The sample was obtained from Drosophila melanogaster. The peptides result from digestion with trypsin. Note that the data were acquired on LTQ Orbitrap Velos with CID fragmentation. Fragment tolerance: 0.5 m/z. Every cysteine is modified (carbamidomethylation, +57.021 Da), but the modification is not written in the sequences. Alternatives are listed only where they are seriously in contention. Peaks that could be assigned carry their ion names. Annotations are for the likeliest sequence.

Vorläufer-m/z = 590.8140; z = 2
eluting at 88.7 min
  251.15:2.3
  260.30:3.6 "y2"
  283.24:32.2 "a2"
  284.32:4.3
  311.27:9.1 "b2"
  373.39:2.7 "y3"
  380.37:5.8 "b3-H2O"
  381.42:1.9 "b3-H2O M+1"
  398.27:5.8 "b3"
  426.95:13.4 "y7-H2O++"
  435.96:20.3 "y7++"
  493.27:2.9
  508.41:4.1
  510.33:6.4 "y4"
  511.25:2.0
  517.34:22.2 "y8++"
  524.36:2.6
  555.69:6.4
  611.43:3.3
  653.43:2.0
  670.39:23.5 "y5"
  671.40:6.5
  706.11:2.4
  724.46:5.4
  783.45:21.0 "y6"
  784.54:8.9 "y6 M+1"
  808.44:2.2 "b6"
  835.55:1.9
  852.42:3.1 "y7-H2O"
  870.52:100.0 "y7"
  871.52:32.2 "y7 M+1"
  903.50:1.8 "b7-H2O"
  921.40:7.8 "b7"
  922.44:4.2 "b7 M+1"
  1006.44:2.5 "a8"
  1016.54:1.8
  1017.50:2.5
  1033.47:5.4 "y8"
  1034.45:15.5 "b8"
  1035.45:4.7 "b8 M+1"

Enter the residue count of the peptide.
Its length is 9 residues.

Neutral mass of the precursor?
Neutral mass = 2 × (m/z − 1.00728) = 1179.613 Da.

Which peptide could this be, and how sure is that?
FYSLCHLLK
ID confidence: near certain